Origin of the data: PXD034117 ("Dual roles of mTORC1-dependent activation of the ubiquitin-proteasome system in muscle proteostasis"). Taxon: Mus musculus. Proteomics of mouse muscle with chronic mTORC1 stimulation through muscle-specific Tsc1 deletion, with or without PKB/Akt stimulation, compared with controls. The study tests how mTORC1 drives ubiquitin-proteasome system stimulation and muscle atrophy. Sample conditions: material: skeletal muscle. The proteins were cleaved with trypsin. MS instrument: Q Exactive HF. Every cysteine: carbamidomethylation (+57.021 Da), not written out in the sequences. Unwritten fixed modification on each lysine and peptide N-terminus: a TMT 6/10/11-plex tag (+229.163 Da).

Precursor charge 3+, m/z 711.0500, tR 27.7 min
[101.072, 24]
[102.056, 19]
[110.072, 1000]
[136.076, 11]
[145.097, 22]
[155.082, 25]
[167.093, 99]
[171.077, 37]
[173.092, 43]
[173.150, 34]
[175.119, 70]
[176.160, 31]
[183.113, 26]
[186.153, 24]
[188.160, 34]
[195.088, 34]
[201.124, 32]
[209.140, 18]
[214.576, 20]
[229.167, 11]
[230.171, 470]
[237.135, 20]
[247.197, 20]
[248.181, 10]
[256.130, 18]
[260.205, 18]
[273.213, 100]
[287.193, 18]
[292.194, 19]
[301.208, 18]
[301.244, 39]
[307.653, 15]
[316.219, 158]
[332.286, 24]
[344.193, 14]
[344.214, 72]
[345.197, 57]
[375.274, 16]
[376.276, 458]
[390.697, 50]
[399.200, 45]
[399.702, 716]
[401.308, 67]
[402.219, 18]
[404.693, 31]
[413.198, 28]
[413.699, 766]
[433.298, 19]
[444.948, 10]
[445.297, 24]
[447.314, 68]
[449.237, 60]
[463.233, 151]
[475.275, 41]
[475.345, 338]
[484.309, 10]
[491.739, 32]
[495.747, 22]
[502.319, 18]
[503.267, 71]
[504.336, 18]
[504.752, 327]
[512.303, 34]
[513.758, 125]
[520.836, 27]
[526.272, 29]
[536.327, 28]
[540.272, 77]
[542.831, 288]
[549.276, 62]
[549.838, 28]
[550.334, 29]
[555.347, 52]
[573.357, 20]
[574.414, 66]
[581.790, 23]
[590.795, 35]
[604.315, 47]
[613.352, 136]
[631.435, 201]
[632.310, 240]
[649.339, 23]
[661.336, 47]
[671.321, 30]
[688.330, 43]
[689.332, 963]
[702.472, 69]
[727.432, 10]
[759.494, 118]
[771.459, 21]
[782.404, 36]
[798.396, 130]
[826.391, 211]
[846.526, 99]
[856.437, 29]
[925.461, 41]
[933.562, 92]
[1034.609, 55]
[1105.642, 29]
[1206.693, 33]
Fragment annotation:
102.056 immonium E
110.072 immonium H
145.097 internal-TA-CO
155.082 internal-TA-H2O
167.093 internal-GH-CO
173.092 internal-TA
183.113 internal-VT-H2O
195.088 internal-GH
201.124 internal-VT
209.140 internal-HV-CO
230.171 tag ion
237.135 internal-HV
316.219 y4^2
345.197 b1
376.276 y1
402.219 b2
404.693 b6-H2O^2
413.699 b6^2
463.233 b7^2
475.275 a3
475.345 y2
503.267 b3
504.752 b8-H2O^2
513.758 b8^2
540.272 b9-H2O^2
549.276 b9^2
574.414 y3
590.795 b10-H2O^2
604.315 a4
631.435 y4
632.310 b4
661.336 a5
671.321 b5-H2O
689.332 b5
702.472 y5
759.494 y6
798.396 a6
826.391 b6
846.526 y7
925.461 b7
933.562 y8
1034.609 y9
1105.642 y10
1206.693 y11
Sequence: DGTEGHVTATSSGAGVVK
Match confidence: fairly confident, 90%
Precursor mass error: -1.9 ppm; Matched intensity: 72%; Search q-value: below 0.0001; Order not shown by the fragments: none